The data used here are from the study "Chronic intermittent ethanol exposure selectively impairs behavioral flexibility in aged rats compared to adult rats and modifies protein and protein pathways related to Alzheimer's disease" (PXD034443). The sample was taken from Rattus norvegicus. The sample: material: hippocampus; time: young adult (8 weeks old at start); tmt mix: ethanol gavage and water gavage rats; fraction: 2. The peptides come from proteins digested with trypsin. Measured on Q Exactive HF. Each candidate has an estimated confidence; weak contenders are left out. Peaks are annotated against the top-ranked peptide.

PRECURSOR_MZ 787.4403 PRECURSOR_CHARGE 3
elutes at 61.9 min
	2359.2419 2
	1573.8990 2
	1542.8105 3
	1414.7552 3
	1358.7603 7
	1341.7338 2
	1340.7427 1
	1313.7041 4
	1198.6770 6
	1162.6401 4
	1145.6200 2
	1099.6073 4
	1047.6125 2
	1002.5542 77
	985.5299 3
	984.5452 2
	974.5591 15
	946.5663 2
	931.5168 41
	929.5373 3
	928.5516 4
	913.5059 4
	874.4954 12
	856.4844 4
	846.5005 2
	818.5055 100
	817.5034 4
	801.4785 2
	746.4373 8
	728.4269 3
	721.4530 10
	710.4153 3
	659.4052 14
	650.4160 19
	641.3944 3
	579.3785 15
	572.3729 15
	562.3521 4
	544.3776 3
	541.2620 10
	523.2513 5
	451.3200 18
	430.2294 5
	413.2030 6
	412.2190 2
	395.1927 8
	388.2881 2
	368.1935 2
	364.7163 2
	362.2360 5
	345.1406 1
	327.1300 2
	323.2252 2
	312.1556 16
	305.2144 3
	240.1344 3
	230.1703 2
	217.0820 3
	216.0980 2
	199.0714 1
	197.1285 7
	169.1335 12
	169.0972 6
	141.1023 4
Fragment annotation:
451.3200	y1
579.3785	y2
650.4160	y3
721.4530	y4
818.5055	y5
946.5663	y6
1047.6125	y7
1162.6401	y8
1358.7603	y10
362.2360	b1
572.3729	b3
659.4052	b4
746.4373	b5
874.4954	b6
931.5168	b7
1002.5542	b8
1099.6073	b9
1198.6770	b10
1313.7041	b11
1414.7552	b12
1542.8105	b13
562.3521	y2-NH3
801.4785	y5-NH3
929.5373	y6-NH3
1145.6200	y8-NH3
1340.7427	y10-H2O
1341.7338	y10-NH3
641.3944	b4-H2O
728.4269	b5-H2O
856.4844	b6-H2O
913.5059	b7-H2O
984.5452	b8-H2O
985.5299	b8-NH3
544.3776	a3
846.5005	a6
974.5591	a8
141.1023	int AP-CO
169.0972	int AP
169.1335	int PV-CO
197.1285	int PV
199.0714	int DT-H2O
216.0980	int SQ
217.0820	int DT
240.1344	int PAA
312.1556	int PVD
327.1300	int DTQ-H2O
345.1406	int DTQ
368.1935	int QPAA
413.2030	int PVDT
541.2620	int PVDTQ
305.2144	tag ion
Top candidate: [TMTpro]-GPLSSQGAPVDTQPAAQK[TMTpro]
Est. probability: 99%
Formula: C90[13C]14H172N24[15N]4O33
Theoretical neutral mass: 2359.2993 Da
Error: -0.1 ppm
Matched intensity: 92%
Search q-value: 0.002
Taxon: Rattus norvegicus
Precursor neutral mass: 2359.299 Da
Peptide ends: one end was not made by the enzyme